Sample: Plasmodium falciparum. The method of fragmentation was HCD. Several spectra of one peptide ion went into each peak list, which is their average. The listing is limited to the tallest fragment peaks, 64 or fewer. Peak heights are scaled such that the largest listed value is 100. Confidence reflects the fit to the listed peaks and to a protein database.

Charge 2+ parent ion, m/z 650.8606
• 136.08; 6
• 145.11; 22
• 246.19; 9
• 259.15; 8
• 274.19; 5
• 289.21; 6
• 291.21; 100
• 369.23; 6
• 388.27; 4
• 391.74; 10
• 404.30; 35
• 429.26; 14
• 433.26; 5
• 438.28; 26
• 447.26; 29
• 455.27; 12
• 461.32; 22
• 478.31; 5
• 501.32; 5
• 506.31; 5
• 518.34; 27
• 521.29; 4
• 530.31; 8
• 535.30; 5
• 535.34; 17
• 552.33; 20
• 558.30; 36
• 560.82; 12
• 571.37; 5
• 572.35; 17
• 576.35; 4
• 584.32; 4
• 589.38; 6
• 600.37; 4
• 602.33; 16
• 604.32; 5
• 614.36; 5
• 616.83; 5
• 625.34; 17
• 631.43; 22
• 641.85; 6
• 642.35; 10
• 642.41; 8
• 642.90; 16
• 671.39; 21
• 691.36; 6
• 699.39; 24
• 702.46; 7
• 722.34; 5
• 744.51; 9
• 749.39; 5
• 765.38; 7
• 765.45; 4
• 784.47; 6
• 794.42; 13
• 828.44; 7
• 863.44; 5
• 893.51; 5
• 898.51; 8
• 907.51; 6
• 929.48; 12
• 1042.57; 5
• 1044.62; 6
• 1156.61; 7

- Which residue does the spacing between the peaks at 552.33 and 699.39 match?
  The gap amounts to 147.06; the matching residue is phenylalanine (F) at residue mass 147.07.

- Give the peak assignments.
  - y_1 +K[+144.1021], 291.21
- y_2 +F, 438.28
- y_3 +N, 552.33
- y_4 +F, 699.39
- y_5 +E, 828.44
- y_6 +T, 929.48
- y_7 +L, 1042.57
- b_1 +[+144.1021]-N, 259.15
- b_4 +LTE, 602.33
- b_5 +F, 749.39
- b_6 +N, 863.44
- y_1-NH3, 274.19
- y_3-NH3, 535.30
- b_3-H2O, 455.27
- b_4-H2O, 584.32
- p-NH3²⁺, 642.35
- tag ion, 145.11

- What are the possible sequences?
  [+144.1021]-NLTEFNFK[+144.1021] 99%

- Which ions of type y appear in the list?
  y1, y2, y3, y4, y5, y6 and y7.

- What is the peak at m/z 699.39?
  The ion at m/z 699.39 is y_4, corresponding to the last 4 residues (FNFK), charge 1+.

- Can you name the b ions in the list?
  b1, b4, b5 and b6.